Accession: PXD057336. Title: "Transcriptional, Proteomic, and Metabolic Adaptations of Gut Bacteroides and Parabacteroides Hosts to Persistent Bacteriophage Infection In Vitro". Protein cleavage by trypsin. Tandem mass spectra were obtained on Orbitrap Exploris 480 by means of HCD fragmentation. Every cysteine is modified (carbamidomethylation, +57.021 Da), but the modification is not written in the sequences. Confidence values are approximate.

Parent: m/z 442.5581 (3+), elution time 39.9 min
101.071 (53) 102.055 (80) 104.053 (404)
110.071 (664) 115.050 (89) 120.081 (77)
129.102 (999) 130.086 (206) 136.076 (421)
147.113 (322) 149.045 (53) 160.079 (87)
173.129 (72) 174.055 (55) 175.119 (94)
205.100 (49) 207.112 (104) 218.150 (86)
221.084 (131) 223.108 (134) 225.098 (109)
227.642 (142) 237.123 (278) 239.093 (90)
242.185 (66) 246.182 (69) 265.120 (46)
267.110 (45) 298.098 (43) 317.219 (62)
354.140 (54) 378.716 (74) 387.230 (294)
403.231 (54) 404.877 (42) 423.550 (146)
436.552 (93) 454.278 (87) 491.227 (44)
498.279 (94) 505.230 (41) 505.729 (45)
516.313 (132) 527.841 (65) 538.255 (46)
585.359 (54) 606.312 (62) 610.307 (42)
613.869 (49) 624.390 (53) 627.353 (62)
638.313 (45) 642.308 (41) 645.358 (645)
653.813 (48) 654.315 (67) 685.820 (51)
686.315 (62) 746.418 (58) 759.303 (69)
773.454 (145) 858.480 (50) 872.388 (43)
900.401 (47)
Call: GGSEHSFGIHVAK
P(correct): 0.99
Could also be: nothing close
Modifications: none
Elemental formula: C58H88N18O18
Theoretical neutral mass: 1324.6524 Da
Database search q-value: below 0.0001
Precursor neutral mass: 1324.652 Da
Annotation: 102.06 is immonium E; 110.07 is immonium H; 115.05 is b2; 120.08 is immonium F; 129.10 is y1-18; 130.09 is y1-17; 147.11 is y1; 218.15 is y2; 227.64 is y4(2+); 317.22 is y3; 354.14 is int(SEH); 423.55 is y12(3+); 436.55 is prec-18(3+); 454.28 is y4; 498.28 is y9(2+); 505.23 is b10(2+); 505.73 is b10(2+) isotope; 606.31 is y11(2+); 624.39 is y6; 759.30 is b8; 858.48 is y8; 872.39 is b9